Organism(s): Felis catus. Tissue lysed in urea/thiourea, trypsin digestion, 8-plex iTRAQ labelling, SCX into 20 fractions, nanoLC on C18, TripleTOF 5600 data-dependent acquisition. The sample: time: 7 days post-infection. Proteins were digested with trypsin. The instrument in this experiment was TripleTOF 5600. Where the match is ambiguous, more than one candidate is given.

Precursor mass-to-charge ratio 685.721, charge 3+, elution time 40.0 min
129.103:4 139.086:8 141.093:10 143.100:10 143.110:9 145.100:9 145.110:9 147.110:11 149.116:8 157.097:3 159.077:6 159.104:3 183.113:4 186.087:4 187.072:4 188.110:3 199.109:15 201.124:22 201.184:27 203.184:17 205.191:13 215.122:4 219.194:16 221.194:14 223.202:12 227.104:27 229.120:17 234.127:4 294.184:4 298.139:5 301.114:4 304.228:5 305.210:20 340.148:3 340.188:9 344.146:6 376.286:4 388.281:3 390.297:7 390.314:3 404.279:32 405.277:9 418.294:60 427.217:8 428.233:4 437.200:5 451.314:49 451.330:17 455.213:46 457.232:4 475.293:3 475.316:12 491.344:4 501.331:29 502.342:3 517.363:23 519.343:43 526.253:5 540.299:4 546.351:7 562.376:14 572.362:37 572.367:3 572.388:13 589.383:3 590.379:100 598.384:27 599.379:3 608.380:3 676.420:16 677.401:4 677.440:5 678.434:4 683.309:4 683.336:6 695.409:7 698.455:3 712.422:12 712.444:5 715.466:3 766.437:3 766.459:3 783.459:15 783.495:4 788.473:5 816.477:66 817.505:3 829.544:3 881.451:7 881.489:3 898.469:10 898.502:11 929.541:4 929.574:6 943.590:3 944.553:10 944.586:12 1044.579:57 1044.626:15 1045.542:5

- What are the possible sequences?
  - (+304.21)-LTAPELDIDANFK(+304.21) (0.99)

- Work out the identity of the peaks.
  b3 590.38 | b5 816.48 | b1 418.29 | b7 1044.58 | y1 451.31 | int(PELD) 455.21 | b2 519.34 | b2-H2O 501.33 | int(PE) 227.10 | y2 598.38 | intact tag 305.21 | int(PE-CO) 199.11 | y4 783.46 | a3 562.38 | y3 712.42 | y5 898.50 | int(PEL) 340.19 | a1 390.30 | y5-NH3 881.45 | y3-NH3 695.41 | int(DA-CO) 159.08 | int(DID) 344.15 | b6 929.57 | a5 788.47 | int(APE) 298.14 | int(DAN) 301.11 | a2 491.34 | int(DA) 187.07 | int(AN) 186.09 | b3-H2O 572.37 | y4-NH3 766.44

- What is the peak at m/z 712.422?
  It is y3 at m/z 712.422: the last 3 residues (NFK), charge 1+.

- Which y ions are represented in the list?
  y1, y2, y3, y4 and y5.